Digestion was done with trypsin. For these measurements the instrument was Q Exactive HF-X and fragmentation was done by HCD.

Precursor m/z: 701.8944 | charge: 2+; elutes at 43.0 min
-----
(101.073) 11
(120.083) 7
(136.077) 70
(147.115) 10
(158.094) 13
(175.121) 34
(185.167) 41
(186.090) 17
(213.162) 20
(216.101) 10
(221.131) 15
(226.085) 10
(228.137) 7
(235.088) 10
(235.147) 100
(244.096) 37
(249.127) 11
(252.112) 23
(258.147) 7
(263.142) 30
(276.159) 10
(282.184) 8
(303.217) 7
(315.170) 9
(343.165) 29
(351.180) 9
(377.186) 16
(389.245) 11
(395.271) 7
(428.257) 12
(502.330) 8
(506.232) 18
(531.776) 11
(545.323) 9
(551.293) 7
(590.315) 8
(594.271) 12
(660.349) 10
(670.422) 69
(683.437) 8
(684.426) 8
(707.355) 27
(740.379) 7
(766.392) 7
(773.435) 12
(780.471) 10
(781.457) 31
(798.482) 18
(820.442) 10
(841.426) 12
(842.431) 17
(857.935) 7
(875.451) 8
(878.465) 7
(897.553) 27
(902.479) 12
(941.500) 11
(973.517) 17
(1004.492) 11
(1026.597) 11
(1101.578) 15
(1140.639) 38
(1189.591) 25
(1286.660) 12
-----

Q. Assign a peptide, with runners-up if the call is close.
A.
1) YVNEVQPALIEK, very high

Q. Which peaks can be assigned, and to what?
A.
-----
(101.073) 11 immonium Q
(120.083) 7 unassigned
(136.077) 70 immonium Y
(147.115) 10 y1
(158.094) 13 unassigned
(175.121) 34 unassigned
(185.167) 41 unassigned
(186.090) 17 unassigned
(213.162) 20 unassigned
(216.101) 10 int(NE-CO)
(221.131) 15 unassigned
(226.085) 10 int(NE-H2O)
(228.137) 7 int(VQ)
(235.088) 10 unassigned
(235.147) 100 a2
(244.096) 37 int(NE)
(249.127) 11 unassigned
(252.112) 23 unassigned
(258.147) 7 y2-H2O
(263.142) 30 b2
(276.159) 10 y2
(282.184) 8 int(PAL)
(303.217) 7 unassigned
(315.170) 9 unassigned
(343.165) 29 int(VNE)
(351.180) 9 unassigned
(377.186) 16 b3
(389.245) 11 y3
(395.271) 7 int(PALI)
(428.257) 12 unassigned
(502.330) 8 y4
(506.232) 18 b4
(531.776) 11 unassigned
(545.323) 9 unassigned
(551.293) 7 unassigned
(590.315) 8 unassigned
(594.271) 12 unassigned
(660.349) 10 unassigned
(670.422) 69 y6
(683.437) 8 unassigned
(684.426) 8 unassigned
(707.355) 27 unassigned
(740.379) 7 unassigned
(766.392) 7 unassigned
(773.435) 12 unassigned
(780.471) 10 y7-H2O
(781.457) 31 y7-NH3
(798.482) 18 y7
(820.442) 10 unassigned
(841.426) 12 unassigned
(842.431) 17 unassigned
(857.935) 7 unassigned
(875.451) 8 unassigned
(878.465) 7 unassigned
(897.553) 27 y8
(902.479) 12 unassigned
(941.500) 11 unassigned
(973.517) 17 unassigned
(1004.492) 11 unassigned
(1026.597) 11 y9
(1101.578) 15 unassigned
(1140.639) 38 y10
(1189.591) 25 unassigned
(1286.660) 12 unassigned
-----

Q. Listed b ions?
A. b2, b3 and b4.

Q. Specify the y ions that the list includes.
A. y1, y2, y3, y4, y6, y7, y8, y9 and y10.